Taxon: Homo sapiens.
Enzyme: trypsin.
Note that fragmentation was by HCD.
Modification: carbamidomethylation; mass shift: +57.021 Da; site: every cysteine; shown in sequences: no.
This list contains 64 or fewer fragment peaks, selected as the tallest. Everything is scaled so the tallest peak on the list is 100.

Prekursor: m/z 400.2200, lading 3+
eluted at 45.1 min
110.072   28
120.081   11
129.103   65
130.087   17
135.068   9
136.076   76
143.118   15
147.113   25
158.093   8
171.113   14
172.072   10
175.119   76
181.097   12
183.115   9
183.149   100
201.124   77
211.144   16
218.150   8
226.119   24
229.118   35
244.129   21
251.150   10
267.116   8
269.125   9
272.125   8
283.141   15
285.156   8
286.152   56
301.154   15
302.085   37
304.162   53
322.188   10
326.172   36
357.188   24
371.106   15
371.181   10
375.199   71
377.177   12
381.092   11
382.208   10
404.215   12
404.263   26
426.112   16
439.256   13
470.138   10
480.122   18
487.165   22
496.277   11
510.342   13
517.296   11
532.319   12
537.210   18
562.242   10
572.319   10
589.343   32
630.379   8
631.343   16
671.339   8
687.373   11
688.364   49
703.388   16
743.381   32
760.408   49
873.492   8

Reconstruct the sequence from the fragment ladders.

For precursor m/z 400.2200 and charge 3+: neutral mass 1197.638 Da.

y series, read from the C-terminus, beginning at water plus a proton (19.018):
y1 147.113: +128.095 = K
y3 404.263: +257.150 = maybe E + K, or R + T; order not shown
y4 532.319: +128.056 = Q
y5 589.343: +57.024 = G
y6 703.388: +114.045 = N
y7 760.408: +57.020 = G
y8 873.492: +113.084 = L/I
Step from the final y ion to the whole peptide (MH+): 325.15 = unidentified residues

b series, N-terminal end first, starting from the mass of a proton (1.007):
b2 211.144: +210.137 = maybe L/I + P; order not shown
b3 326.172: +115.028 = D
b4 439.256: +113.084 = L/I
b5 496.277: +57.021 = G

These singly charged ions give only part of the sequence: <gap 210.137>DLGNGQ<gap 257.150>K. Any L could be I.

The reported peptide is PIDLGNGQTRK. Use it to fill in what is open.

- PI: calculated 210.137, observed 210.137
- TR: calculated 257.149, observed 257.150
Peptide mass: 1197.647 Da (calculated).

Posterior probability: 90%
Matched peaks: 129.103 is y1-H2O, 130.087 is y1-NH3, 147.113 is y1, 183.149 is a2, 211.144 is b2, 285.156 is int(LGN), 326.172 is b3, 404.263 is y3, 439.256 is b4, 496.277 is b5, 532.319 is y4, 572.319 is y5-NH3, 589.343 is y5, 703.388 is y6, 743.381 is y7-NH3, 760.408 is y7, 873.492 is y8